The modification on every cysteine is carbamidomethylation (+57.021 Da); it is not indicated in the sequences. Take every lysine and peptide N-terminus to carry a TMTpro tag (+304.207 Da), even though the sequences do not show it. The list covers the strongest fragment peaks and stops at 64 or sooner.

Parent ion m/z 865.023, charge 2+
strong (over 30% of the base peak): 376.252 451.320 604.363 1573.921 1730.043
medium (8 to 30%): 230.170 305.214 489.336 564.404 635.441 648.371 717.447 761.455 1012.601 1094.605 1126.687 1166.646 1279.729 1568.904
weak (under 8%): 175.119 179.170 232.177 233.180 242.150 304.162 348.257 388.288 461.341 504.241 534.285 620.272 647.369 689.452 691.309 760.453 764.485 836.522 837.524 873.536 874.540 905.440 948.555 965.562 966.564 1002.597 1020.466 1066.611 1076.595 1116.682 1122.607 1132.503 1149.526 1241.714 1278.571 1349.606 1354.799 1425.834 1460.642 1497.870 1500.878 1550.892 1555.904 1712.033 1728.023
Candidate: AIDLFTEAIK
Conf.: weak
Not ruled out: ALDLFTEAIK (weak)
These differ only by I and L, which have the same mass.
Measured neutral mass: 1728.031 Da
Interpreted peaks (first sequence): 451.32 = y1 +K, 564.40 = y2 +I, 635.44 = y3 +A, 764.49 = y4 +E, 1012.60 = y6 +FT, 376.25 = b1 +A, 489.34 = b2 +I, 604.36 = b3 +D, 717.45 = b4 +L, 965.56 = b6 +FT, 1094.61 = b7 +E, 1076.60 = b7-H2O, 348.26 = a1, 461.34 = a2, 689.45 = a4, 1066.61 = a7, 305.21 = tag ion

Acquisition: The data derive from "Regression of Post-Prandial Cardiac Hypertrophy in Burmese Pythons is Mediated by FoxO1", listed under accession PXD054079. The sample was taken from Python bivittatus. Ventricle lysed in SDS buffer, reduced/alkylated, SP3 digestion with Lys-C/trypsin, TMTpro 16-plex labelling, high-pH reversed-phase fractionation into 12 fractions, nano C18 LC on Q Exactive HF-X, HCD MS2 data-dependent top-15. Recorded for this sample: material: heart ventricle tissue; mixed: pooled feeding timepoints (TMT multiplex). Enzyme: trypsin. Tandem mass spectra were obtained on Q Exactive HF-X. The peak lists were processed by MaxQuant, which moves fragments of known charge to their 1+ m/z.